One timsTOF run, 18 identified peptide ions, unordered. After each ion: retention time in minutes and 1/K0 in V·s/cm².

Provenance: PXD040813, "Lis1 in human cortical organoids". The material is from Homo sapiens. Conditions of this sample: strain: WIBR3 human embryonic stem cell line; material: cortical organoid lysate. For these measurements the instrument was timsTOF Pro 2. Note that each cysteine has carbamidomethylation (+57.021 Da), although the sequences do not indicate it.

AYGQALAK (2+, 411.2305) RT 9.9 min; 1/K0 = 0.755
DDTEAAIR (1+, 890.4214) RT 11.5 min; 1/K0 = 1.242
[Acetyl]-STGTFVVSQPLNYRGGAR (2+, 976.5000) RT 52.6 min; 1/K0 = 1.144
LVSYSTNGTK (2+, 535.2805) RT 12.5 min; 1/K0 = 0.842
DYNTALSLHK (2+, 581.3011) RT 26.6 min; 1/K0 = 0.875
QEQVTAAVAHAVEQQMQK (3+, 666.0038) RT 51.5 min; 1/K0 = 0.931
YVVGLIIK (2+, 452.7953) RT 51.8 min; 1/K0 = 0.783
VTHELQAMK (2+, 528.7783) RT 9.9 min; 1/K0 = 0.841
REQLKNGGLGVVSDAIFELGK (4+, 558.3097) RT 56.8 min; 1/K0 = 0.843
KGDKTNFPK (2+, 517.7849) RT 3.5 min; 1/K0 = 0.843
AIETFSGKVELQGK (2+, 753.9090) RT 35.1 min; 1/K0 = 1.042
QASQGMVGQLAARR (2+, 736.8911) RT 21.6 min; 1/K0 = 1.011
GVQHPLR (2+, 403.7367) RT 3.8 min; 1/K0 = 0.745
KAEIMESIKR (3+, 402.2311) RT 12.9 min; 1/K0 = 0.721
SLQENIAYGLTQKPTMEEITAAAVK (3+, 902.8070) RT 65.2 min; 1/K0 = 0.980
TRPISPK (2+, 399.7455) RT 2.7 min; 1/K0 = 0.768
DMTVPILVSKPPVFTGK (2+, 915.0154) RT 66.8 min; 1/K0 = 1.145
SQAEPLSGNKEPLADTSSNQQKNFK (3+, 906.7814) RT 26.2 min; 1/K0 = 1.101